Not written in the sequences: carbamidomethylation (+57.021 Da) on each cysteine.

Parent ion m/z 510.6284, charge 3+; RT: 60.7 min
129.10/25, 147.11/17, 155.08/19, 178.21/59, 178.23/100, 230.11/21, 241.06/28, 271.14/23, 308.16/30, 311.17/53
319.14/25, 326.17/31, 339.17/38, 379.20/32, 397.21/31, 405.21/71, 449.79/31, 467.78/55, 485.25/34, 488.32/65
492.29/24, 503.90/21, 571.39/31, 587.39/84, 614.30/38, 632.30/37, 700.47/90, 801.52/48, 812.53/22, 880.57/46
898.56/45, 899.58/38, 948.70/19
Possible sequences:
- QAGVFEPTIVK[+114.0429]VK (confidence 99%)
Modifications: a diglycine remnant of ubiquitin on K11
Elemental formula: C70H116N18O20
Calculated monoisotopic mass: 1528.8613 Da
Precursor mass error: +1.3 ppm
Intensity explained: 45%
Backbone bonds with an ion: 6 of 12
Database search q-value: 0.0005
Source protein: T-complex protein 1 subunit alpha (TCP1, P17987)
Taxon: Homo sapiens
Precursor neutral mass: 1528.863 Da
Order not fixed by the main ion series: Q1-E6, K11-V12
Labelled peaks:
147.11	y1
488.32	y3
587.39	y4
700.47	y5
801.52	y6
898.56	y7
449.79	y7^2
632.30	b6
129.10	y1-H2O
880.57	y7-H2O
339.17	b4-NH3
485.25	b5-H2O
614.30	b6-H2O

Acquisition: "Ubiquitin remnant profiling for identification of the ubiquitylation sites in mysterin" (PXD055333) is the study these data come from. Derived from Homo sapiens. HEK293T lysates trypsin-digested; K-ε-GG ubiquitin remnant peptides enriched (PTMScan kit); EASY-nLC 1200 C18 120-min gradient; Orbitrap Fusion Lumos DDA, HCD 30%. Conditions of this sample: strain: HEK293T; material: cells; extract: K-ε-GG ubiquitin remnant peptide enrichment. The peptides come from proteins digested with trypsin. Instrument: Orbitrap Fusion Lumos (fragmentation by HCD).